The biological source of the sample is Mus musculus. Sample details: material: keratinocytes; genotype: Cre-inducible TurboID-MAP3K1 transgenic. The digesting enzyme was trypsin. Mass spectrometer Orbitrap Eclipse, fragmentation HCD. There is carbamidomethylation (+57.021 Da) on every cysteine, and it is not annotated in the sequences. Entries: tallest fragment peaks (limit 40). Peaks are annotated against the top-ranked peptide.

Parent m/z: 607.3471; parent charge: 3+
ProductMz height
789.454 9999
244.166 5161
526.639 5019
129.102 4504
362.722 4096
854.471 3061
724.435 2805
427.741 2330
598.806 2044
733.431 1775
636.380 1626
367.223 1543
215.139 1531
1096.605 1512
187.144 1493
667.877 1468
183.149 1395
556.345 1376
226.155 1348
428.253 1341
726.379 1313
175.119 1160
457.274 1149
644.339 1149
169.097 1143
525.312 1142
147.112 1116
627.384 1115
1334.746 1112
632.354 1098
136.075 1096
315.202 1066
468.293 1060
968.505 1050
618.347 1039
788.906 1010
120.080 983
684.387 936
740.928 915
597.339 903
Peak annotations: 147.112 y(1), 244.166 y(2), 315.202 y(3), 457.274 y(5), 556.345 y(6), 627.384 y(7), 724.435 y(8), 362.722 y(8) 2+, 684.387 y(13) 2+, 740.928 y(14) 2+, 789.454 y(15) 2+, 526.639 y(15) 3+, 968.505 b(8), 1096.605 b(9), 129.102 y(1)-H2O, 226.155 y(2)-H2O, 215.139 a(2), 169.097 internal-PA, 468.293 internal-PITR, 597.339 internal-PITRE, 726.379 internal-PITREE
Sequence: (fo)-TIPITREEKPAVAAAPK [0.85]; else another sequence or form [0.15]
PTMs: formylation on the N-terminus | Elemental formula: C81H138N22O25 | Precursor mass error: -0.5 ppm | Organism: Mus musculus | Observed mass: 1819.019 Da | Order not shown by the fragments: T1-I2, T5-E8